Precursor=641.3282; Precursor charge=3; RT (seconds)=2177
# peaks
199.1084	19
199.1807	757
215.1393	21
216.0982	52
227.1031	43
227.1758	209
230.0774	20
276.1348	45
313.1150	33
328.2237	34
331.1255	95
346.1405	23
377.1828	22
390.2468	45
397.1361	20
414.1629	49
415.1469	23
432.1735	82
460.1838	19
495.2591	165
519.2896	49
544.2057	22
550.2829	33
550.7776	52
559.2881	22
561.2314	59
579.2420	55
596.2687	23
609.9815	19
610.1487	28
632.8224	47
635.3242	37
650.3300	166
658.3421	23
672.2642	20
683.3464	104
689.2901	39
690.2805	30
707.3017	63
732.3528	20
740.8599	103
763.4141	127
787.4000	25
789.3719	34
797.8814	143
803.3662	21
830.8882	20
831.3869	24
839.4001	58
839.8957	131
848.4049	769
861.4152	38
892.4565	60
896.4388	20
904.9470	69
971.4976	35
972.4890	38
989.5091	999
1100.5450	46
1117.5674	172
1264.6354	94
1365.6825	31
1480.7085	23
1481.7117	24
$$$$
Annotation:
390.2468	y3 +RSK
519.2896	y4 +E
650.3300	y5 +M
763.4141	y6 +I
892.4565	y7 +E
989.5091	y8 +P
495.2591	y8++
1117.5674	y9 +Q
559.2881	y9++
1264.6354	y10 +F
632.8224	y10++
1365.6825	y11 +T
683.3464	y11++
1480.7085	y12 +D
740.8599	y12++
797.8814	y13++ +N
848.4049	y14++ +T
904.9470	y15++ +I
227.1758	b2 +LI
328.2237	b3 +T
658.3421	b6 +NDT
971.4976	y8-H2O
972.4890	y8-NH3
1100.5450	y9-NH3
550.2829	y9-H2O++
550.7776	y9-NH3++
732.3528	y12-NH3++
789.3719	y13-NH3++
839.4001	y14-H2O++
839.8957	y14-NH3++
896.4388	y15-NH3++
787.4000	b7-H2O
199.1807	a2
635.3242	precursor-H2O+++
199.1084	internal PE-CO
215.1393	internal IT
216.0982	internal TN
227.1031	internal PE
230.0774	internal ND
276.1348	internal FQ
313.1150	internal TND-H2O
331.1255	internal TND
377.1828	internal TFQ
432.1735	internal TNDT
1481.7117	y12 isotope
Proposed peptide: LITNDTFQPEIMERSK, 99%
Modified residues: none | Formula: C83H136N22O28S | Calculated mass: 1920.9615 Da | Intensity explained: 90% | Backbone bonds with an ion: 13 of 15 | Protein's organism: Homo sapiens | Measured neutral mass: 1920.963 Da

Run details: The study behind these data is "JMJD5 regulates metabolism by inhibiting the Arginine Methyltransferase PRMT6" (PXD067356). Organisms in this study: Homo sapiens and Mus musculus. Recorded for this sample: genotype: JMJD5 wild type. Enzymatic digestion was performed using trypsin. Instrument = Orbitrap Fusion Lumos; fragmentation = HCD.